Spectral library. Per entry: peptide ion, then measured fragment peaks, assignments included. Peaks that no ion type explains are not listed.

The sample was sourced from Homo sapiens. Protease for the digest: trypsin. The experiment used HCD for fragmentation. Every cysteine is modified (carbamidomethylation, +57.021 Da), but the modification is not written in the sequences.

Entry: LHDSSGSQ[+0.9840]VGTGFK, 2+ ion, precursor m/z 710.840
110.072	214	immonium H
120.081	32	immonium F
129.102	77	y1-H2O
147.112	62	y1
223.156	207	a2
251.150	979	b2
253.094	139	int(HD)
294.182	27	y2
340.125	23	int(HDS)
348.167	95	b3-H2O
351.203	76	y3
366.177	267	b3
452.251	71	y4
453.208	27	b4
509.271	210	y5
540.244	26	b5
597.265	16	b6
608.337	119	y6
645.292	104	y13-H2O^2
654.298	786	y13^2
684.307	24	b7
701.832	90	precursor-H2O^2
737.380	29	y7
813.340	28	b8
824.407	27	y8
881.444	141	y9
968.466	151	y10
1037.488	21	y11-H2O
1055.504	395	y11
1152.519	124	y12-H2O
1153.505	32	y12-NH3
1170.528	999	y12
1274.568	20	b13
How sure: firm

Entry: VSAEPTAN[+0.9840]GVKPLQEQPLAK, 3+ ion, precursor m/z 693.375
101.071	81	immonium Q
102.055	116	immonium E
129.102	531	y1-H2O
130.086	93	y1-NH3
147.113	182	y1
159.076	116	int(SA)
159.113	273	a2
169.097	388	b2-H2O
171.113	89	int(PT-CO)
173.092	90	int(TA)
185.129	90	int(LA)
187.108	270	b2
199.108	105	int(PT)
201.087	205	int(AE)
218.150	122	y2
227.102	94	int(EP)
240.134	540	b3-H2O
258.144	134	b3
288.118	181	int(SAE)
359.194	120	a4
385.172	227	int(SAEP)
387.190	153	b4
428.287	299	y4
541.264	119	int(PTAN[+0.9840]GV)
654.386	161	y12^2
685.389	95	y6
711.901	114	y13^2
797.938	93	y15^2
837.961	106	y16-NH3^2
846.469	999	y16^2
902.490	113	y17-NH3^2
946.504	167	y18^2
990.025	188	y19^2
1023.584	462	y9
1151.682	136	y10
How sure: firm

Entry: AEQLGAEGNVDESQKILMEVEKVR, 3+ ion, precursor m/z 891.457
129.066	74	int(GA)
173.092	209	a2
175.119	209	y1
201.087	370	b2
214.155	87	int(QL-CO)
240.098	65	int(EQ-H2O)
242.150	64	int(QL)
245.076	106	int(DE)
258.108	141	int(EQ)
329.145	752	b3
402.281	95	y3
442.230	136	b4
482.227	60	b5-NH3
499.250	72	b5
531.325	61	y4
570.285	48	b6
630.390	107	y5
759.433	140	y6
794.945	87	y13^2
852.454	111	y14^2
901.983	55	y15^2
959.009	82	y16^2
987.522	377	y17^2
988.020	528	y17^2 M+1
1003.561	246	y8
1043.028	57	y18-H2O^2
1052.041	292	y18^2
1087.562	256	y19^2
1107.560	144	y20-NH3^2
1116.070	999	y20^2
1172.612	356	y21^2
1228.135	80	y22-NH3^2
1236.635	48	y22^2
1244.733	89	y10
How sure: firm

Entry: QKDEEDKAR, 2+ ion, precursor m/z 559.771
112.087	10	immonium R-NH3
175.119	119	y1
239.150	202	b2-H2O
240.134	144	b2-NH3
246.155	64	y2
354.177	21	b3-H2O
355.161	82	b3-NH3
374.251	255	y3
431.696	18	y7^2
483.221	10	b4-H2O
484.204	31	b4-NH3
489.277	120	y4
495.745	55	y8^2
550.770	602	precursor-H2O^2
551.265	999	precursor-NH3^2
600.310	18	y5-H2O
613.250	20	b5-NH3
618.319	137	y5
727.287	54	b6-H2O
747.362	157	y6
844.373	27	y7-H2O
845.364	54	y7-NH3
862.388	444	y7
927.402	21	b8-NH3
How sure: good